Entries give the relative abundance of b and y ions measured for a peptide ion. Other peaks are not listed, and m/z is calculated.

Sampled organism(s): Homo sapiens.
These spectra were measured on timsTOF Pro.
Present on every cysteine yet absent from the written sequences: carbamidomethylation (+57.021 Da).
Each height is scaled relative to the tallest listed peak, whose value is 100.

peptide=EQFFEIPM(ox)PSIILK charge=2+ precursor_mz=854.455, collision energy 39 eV
258.108 / 59 b2, 373.281 / 26 y3, 405.177 / 44 b3, 552.245 / 30 b4, 670.450 / 39 y6, 681.288 / 32 b5, 794.372 / 18 b6, 817.485 / 26 y7
914.538 / 100 y8, 1027.622 / 28 y9, 1038.460 / 23 b8, 1156.665 / 39 y10, 1303.733 / 26 y11, 1450.801 / 25 y12

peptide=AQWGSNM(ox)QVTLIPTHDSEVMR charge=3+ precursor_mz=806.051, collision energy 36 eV
200.103 / 61 b2, 386.182 / 88 b3, 405.228 / 10 y3, 437.198 / 53 y7²⁺, 443.204 / 42 b4, 487.722 / 100 y8²⁺, 530.236 / 21 b5, 536.248 / 79 y9²⁺
592.790 / 11 y10²⁺, 621.302 / 45 y5, 649.332 / 40 y11²⁺, 699.856 / 41 y12²⁺, 736.329 / 33 y6, 749.390 / 36 y13²⁺, 813.419 / 48 y14²⁺, 873.388 / 20 y7
943.959 / 65 y16²⁺, 974.436 / 38 y8, 987.475 / 42 y17²⁺, 1015.985 / 47 y18²⁺, 1018.441 / 22 b9, 1071.489 / 83 y9, 1109.025 / 10 y19²⁺, 1119.489 / 21 b10
1184.573 / 29 y10, 1232.573 / 36 b11

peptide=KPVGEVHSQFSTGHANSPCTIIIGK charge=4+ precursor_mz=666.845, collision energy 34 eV
204.134 / 73 y2, 317.218 / 91 y3, 374.211 / 92 b7²⁺, 430.302 / 69 y4, 451.262 / 57 y8²⁺, 481.756 / 65 b9²⁺, 511.287 / 86 b5, 543.386 / 20 y5
555.291 / 50 b10²⁺, 587.318 / 30 y11²⁺, 598.807 / 62 b11²⁺, 610.356 / 62 b6, 644.434 / 49 y6, 649.330 / 64 b12²⁺, 655.848 / 57 y12²⁺, 677.841 / 58 b13²⁺
684.359 / 56 y13²⁺, 734.882 / 39 y14²⁺, 746.371 / 43 b14²⁺, 747.415 / 22 b7, 778.398 / 33 y15²⁺, 781.889 / 92 b15²⁺, 804.465 / 55 y7, 834.447 / 10 b8
851.933 / 100 y16²⁺, 882.427 / 56 b17²⁺, 901.518 / 38 y8, 915.962 / 99 y17²⁺, 959.478 / 65 y18²⁺, 988.550 / 20 y9, 1061.492 / 68 b20²⁺, 1102.593 / 48 y10
1118.034 / 57 b21²⁺, 1173.630 / 38 y11, 1310.688 / 34 y12

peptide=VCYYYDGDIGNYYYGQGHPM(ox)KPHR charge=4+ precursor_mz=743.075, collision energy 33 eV
260.106 / 46 b2, 391.211 / 45 y6²⁺, 409.231 / 78 y3, 423.170 / 73 b3, 488.251 / 43 y8²⁺, 537.326 / 35 y4, 552.280 / 43 y9²⁺, 580.791 / 62 y10²⁺
586.233 / 98 b4, 662.322 / 54 y11²⁺, 743.854 / 89 y12²⁺, 749.296 / 32 b5, 781.414 / 76 y6, 825.386 / 62 y13²⁺, 864.323 / 16 b6, 882.407 / 62 y14²⁺
910.918 / 100 y15²⁺, 918.473 / 43 y7, 921.345 / 35 b7, 967.460 / 32 y16²⁺, 975.494 / 46 y8, 1024.973 / 18 y17²⁺, 1036.372 / 35 b8, 1053.484 / 29 y18²⁺
1110.998 / 19 y19²⁺, 1160.574 / 9 y10, 1192.529 / 20 y20²⁺, 1206.477 / 16 b10, 1274.061 / 43 y21²⁺, 1483.583 / 18 b12

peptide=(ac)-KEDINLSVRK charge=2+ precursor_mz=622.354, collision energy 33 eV
300.155 / 54 b2, 415.182 / 81 b3, 489.314 / 99 y4, 528.266 / 78 b4, 602.398 / 49 y5, 642.309 / 96 b5, 716.441 / 91 y6, 755.393 / 100 b6
842.425 / 74 b7, 944.552 / 88 y8

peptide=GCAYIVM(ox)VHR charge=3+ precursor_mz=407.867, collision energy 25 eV
218.059 / 24 b2, 312.178 / 33 y2, 329.179 / 18 y5²⁺, 385.721 / 33 y6²⁺, 411.246 / 38 y3, 452.160 / 21 b4, 467.252 / 17 y7²⁺, 524.241 / 10 b9²⁺
558.282 / 37 y4, 565.244 / 17 b5, 657.350 / 100 y5, 770.434 / 10 y6, 933.497 / 8 y7

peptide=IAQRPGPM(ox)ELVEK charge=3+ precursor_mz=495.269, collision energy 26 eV
375.224 / 43 y3, 488.308 / 28 y4, 498.750 / 46 b9²⁺, 586.311 / 33 y10²⁺, 617.350 / 49 y5, 650.340 / 37 y11²⁺, 685.858 / 100 y12²⁺, 764.386 / 36 y6
867.451 / 23 b8, 996.493 / 26 b9, 1015.513 / 15 y9

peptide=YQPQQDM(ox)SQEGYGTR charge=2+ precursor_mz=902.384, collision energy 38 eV
292.129 / 80 b2, 333.188 / 100 y3, 389.182 / 60 b3, 496.251 / 79 y4, 517.241 / 57 b4, 553.273 / 89 y5, 645.299 / 62 b5, 682.315 / 37 y6
760.326 / 35 b6, 810.374 / 72 y7, 897.406 / 43 y8, 907.361 / 73 b7, 1044.442 / 52 y9, 1122.452 / 25 b9, 1159.468 / 53 y10, 1251.495 / 56 b10
1287.527 / 31 y11, 1512.638 / 62 y13